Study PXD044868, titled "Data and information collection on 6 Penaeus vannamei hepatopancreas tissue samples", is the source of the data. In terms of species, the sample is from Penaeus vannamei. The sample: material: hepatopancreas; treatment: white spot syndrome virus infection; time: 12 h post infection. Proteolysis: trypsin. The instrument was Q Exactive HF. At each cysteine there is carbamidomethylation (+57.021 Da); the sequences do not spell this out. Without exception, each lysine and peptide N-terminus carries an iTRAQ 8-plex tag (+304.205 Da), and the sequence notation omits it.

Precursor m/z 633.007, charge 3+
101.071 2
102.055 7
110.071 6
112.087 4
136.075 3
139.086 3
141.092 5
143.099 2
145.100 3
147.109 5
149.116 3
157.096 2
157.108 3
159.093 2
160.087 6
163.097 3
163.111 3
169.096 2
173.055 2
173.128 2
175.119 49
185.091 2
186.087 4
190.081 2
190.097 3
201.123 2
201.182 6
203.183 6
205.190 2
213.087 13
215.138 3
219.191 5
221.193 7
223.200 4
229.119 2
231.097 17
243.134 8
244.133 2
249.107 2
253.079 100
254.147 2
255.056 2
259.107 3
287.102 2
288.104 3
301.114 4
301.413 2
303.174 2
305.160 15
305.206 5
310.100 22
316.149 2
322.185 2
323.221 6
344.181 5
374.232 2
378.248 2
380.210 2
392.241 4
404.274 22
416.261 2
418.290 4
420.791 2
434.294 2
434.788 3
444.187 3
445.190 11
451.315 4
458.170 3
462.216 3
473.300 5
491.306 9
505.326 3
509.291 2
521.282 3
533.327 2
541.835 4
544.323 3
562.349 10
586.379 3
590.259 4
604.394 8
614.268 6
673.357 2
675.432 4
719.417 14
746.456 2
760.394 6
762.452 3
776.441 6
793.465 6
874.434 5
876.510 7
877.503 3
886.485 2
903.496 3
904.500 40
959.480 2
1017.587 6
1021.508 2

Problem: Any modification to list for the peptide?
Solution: Modifications to report: none.

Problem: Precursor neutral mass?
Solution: 1895.999 Da, i.e. (m/z − 1.00728) × 3.

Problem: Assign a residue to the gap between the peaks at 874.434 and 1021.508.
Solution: The residue mass of phenylalanine (F) is 147.068, which matches the gap of 147.074.

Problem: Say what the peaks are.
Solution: 175.119 y1 +R, 303.174 y2 +Q, 416.261 y3 +I, 544.323 y4 +Q, 673.357 y5 +E, 760.394 y6 +S, 874.434 y7 +N, 1021.508 y8 +F, 392.241 b1 +S, 505.326 b2 +I, 562.349 b3 +G, 675.432 b4 +I, 762.452 b5 +S, 876.510 b6 +N, 157.108 y1-H2O, 101.071 immonium Q, 102.055 immonium E, 112.087 immonium R-NH3

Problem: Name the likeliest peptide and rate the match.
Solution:
  SIGISNFNSEQIQR [99%]

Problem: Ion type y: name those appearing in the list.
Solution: y1, y2, y3, y4, y5, y6, y7 and y8.

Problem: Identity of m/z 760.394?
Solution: At m/z 760.394 the ion is y6, which denotes the last 6 residues (SEQIQR), charge 1+.